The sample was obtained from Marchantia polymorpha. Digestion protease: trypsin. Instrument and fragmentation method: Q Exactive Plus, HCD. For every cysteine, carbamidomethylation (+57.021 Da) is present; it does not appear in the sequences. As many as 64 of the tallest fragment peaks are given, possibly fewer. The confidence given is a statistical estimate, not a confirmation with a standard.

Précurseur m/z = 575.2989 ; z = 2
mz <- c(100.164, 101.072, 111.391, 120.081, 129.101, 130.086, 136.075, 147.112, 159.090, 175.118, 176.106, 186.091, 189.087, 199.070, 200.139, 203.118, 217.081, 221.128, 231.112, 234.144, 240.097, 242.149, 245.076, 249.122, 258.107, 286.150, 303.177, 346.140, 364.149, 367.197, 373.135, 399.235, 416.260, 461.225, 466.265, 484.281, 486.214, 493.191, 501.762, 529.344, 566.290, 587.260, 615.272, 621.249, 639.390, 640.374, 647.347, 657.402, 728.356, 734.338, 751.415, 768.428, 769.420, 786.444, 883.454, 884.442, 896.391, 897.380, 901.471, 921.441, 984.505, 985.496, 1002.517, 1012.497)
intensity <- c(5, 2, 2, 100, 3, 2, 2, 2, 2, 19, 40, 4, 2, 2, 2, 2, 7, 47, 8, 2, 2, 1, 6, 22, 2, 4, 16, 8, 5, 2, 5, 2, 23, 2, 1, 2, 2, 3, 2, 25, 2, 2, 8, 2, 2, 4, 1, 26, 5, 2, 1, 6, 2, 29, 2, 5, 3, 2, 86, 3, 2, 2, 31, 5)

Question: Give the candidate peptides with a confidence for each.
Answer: FTDEQLLQR
P(correct): 0.99

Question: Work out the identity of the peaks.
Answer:
imm. Q: 101.072
imm. F: 120.081
y1: 175.118
internal TD-CO: 189.087
internal TD-H2O: 199.070
internal TD: 217.081
a2: 221.128
b2-H2O: 231.112
internal EQ-H2O: 240.097
internal QL: 242.149
internal DE: 245.076
b2: 249.122
internal EQ: 258.107
y2-NH3: 286.150
y2: 303.177
b3-H2O: 346.140
b3: 364.149
internal DEQ: 373.135
y3-NH3: 399.235
y3: 416.260
internal DEQL: 486.214
b4: 493.191
y8++: 501.762
y4: 529.344
prec-H2O++: 566.290
b5: 621.249
y5-NH3: 640.374
y5: 657.402
b6: 734.338
y6-H2O: 768.428
y6-NH3: 769.420
y6: 786.444
y7-H2O: 883.454
y7-NH3: 884.442
y7: 901.471
y8-H2O: 984.505
y8-NH3: 985.496
y8: 1002.517

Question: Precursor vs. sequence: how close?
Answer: Taking 575.2986 as the calculated m/z, the error equals +0.6 ppm.